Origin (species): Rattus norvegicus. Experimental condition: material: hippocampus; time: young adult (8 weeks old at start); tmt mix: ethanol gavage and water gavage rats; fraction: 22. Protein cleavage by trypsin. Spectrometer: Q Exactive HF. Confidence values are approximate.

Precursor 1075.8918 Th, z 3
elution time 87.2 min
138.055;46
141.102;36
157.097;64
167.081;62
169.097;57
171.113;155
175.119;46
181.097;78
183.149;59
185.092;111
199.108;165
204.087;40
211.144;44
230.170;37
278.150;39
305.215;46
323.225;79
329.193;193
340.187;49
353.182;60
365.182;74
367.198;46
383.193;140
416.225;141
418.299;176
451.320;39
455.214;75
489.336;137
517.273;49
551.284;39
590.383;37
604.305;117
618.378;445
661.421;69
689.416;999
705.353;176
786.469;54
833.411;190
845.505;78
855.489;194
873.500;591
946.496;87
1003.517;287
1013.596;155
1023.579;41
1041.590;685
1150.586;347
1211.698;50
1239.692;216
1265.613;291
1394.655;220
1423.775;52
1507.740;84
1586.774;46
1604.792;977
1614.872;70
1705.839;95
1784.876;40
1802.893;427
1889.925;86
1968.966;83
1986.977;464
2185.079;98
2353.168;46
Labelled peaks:
175.119 → y_1 +R
329.193 → y_3 +PG
416.225 → y_4 +S
517.273 → y_5 +T
604.305 → y_6 +S
705.353 → y_7 +T
353.182 → y_7²⁺
833.411 → y_8 +Q
946.496 → y_9 +L
1003.517 → y_10 +G
1150.586 → y_11 +F
1265.613 → y_12 +D
1394.655 → y_13 +E
1507.740 → y_14 +L
1604.792 → y_15 +P
1705.839 → y_16 +T
1802.893 → y_17 +P
1889.925 → y_18 +S
1986.977 → y_19 +P
2185.079 → y_21 +PT
2353.168 → y_23 +PA
418.299 → b_1 +[TMTpro]-L
489.336 → b_2 +A
618.378 → b_3 +E
689.416 → b_4 +A
786.469 → b_5 +P
873.500 → b_6 +S
1041.590 → b_8 +PA
1239.692 → b_10 +PT
1423.775 → b_12 +PS
1586.774 → y_15-H2O
1784.876 → y_17-H2O
1968.966 → y_19-H2O
855.489 → b_6-H2O
1023.579 → b_8-H2O
590.383 → a_3
661.421 → a_4
845.505 → a_6
1013.596 → a_8
1211.698 → a_10
141.102 → AP-CO internal
157.097 → PS-CO internal
167.081 → PS-H2O internal
169.097 → AP internal
171.113 → GL internal
181.097 → PT-H2O internal
183.149 → PL-CO internal
185.092 → PS internal
199.108 → PT internal
211.144 → PL internal
340.187 → PLE internal
367.198 → PAPT internal
383.193 → PTPS internal
455.214 → PLED internal
551.284 → PSPAPT internal
305.215 → cleaved tag
Proposed peptide: [TMTpro]-LAEAPSPAPTPSPTPLEDFGLQTSTSPGR
Certainty: 99%
PTMs: a TMTpro tag on the N-terminus
Monoisotopic mass: 3224.6526 Da
Backbone bonds with an ion: 25 of 28
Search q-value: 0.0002
Protein match: Scribble planar cell polarity protein (Scrib, A0ABK0LKA1)
Position in protein: 1544-1572
Protein's organism: Rattus norvegicus
Neutral mass: 3224.654 Da
Stretches of unproven order: P7-A8, P9-T10, P27-G28